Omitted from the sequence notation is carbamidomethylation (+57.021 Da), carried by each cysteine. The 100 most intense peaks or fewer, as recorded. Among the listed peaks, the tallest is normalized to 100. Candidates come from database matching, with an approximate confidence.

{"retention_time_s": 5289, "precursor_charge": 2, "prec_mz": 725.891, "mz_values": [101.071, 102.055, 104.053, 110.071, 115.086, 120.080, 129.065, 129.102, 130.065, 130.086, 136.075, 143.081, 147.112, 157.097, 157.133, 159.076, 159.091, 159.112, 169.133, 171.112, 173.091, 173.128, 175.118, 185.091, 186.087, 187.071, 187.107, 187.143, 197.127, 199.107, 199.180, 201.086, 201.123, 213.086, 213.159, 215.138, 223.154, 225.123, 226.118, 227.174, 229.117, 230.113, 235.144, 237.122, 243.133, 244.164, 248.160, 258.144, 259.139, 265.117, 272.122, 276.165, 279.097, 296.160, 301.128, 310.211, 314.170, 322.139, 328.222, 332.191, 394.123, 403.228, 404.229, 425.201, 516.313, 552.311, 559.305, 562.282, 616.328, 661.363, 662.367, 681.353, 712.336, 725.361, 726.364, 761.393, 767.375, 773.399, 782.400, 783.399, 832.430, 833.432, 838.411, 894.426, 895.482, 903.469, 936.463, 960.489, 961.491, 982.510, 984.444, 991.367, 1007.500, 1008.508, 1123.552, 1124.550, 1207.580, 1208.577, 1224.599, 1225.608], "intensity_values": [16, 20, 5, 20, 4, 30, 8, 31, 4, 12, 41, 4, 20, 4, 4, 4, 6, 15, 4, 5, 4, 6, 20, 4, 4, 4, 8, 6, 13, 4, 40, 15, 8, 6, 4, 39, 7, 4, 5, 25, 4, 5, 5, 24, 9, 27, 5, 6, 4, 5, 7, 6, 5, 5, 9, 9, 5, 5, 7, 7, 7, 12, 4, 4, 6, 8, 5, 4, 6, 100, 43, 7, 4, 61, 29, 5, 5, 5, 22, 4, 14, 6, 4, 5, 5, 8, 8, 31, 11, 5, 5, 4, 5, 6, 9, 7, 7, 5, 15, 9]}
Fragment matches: y1 at 147.11 | y3 at 332.19 | y4 at 403.23 | y5 at 516.31 | y7 at 761.39 | y8 at 832.43 | y9 at 903.47 | y10 at 960.49 | y11 at 1123.55 | y11^2 at 562.28 | y12 at 1224.60 | b2 at 227.17 | b3 at 328.22 | y1-18 at 129.10 | y1-17 at 130.09 | y2-17 at 258.14 | y12-17 at 1207.58 | b3-18 at 310.21 | a2 at 199.18 | internal TYG at 322.14 | imm(Q) at 101.07 | imm(M) at 104.05 | imm(Y) at 136.08 | y4 isotope at 404.23 | y8 isotope at 833.43 | y10 isotope at 961.49 | y11 isotope at 1124.55 | y12-17 isotope at 1208.58 | y12 isotope at 1225.61
Top hit: LITYGAANMLAGQK [0.99]
PTMs: none; Formula: C64H107N17O19S; Matched intensity: 33%; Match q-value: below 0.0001; From protein: Vesicle amine transport 1 (VAT1, A0A671W5S6); Position in protein: 292-305; Residues the ladder does not order: N8-M9, G12-Q13
Probable co-eluting peptide: EIAEAYDVLSDPK, 2+, precursor 725.36. Ions: b2 at 243.13 | y2 at 244.16 | b3 at 314.17 | y5 at 559.31 | y7 at 773.40 | y8 at 936.46 | y9 at 1007.50

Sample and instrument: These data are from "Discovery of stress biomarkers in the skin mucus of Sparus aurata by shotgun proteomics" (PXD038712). In terms of species, the sample is from Sparus aurata. Conditions of this sample: material: skin mucus; treatment: hypoxia. Digest: trypsin. The spectra were recorded on Q Exactive.